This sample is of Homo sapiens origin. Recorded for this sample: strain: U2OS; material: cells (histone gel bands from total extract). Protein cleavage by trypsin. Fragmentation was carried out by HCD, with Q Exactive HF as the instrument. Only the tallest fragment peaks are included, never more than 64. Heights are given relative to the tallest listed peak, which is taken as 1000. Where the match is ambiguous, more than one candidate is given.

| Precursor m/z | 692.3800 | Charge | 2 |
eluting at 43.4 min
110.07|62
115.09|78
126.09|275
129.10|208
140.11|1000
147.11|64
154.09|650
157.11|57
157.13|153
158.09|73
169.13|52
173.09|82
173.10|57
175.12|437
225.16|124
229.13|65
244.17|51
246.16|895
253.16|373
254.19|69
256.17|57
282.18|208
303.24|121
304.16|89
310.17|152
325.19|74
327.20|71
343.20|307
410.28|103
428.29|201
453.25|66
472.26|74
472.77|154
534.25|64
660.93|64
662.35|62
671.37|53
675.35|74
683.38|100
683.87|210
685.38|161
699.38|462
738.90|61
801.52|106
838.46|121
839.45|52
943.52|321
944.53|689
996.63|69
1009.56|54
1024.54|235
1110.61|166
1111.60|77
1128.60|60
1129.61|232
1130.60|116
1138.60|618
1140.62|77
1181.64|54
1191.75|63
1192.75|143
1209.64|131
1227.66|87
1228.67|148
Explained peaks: 175.12 = y1, 246.16 = y2, 699.38 = y7, 343.20 = b3, 685.38 = b5, 839.45 = b7, 1009.56 = b9, 1138.60 = b10, 1209.64 = b11, 157.11 = y1-H2O, 158.09 = y1-NH3, 229.13 = y2-NH3, 1024.54 = y9-NH3, 325.19 = b3-H2O, 1110.61 = a10, 1181.64 = a11, 683.38 = parent-H2O++, 683.87 = parent-NH3++
Likeliest peptide: SAK[Propionyl]WRPGGIEAR
Assignment confidence: probable, 90%
Mods: propionylation on K3 | Molecular formula: C61H98N20O17 | Calculated monoisotopic mass: 1382.7419 Da | Intensity explained: 36% | Bond coverage: 6 of 11 | Species: Homo sapiens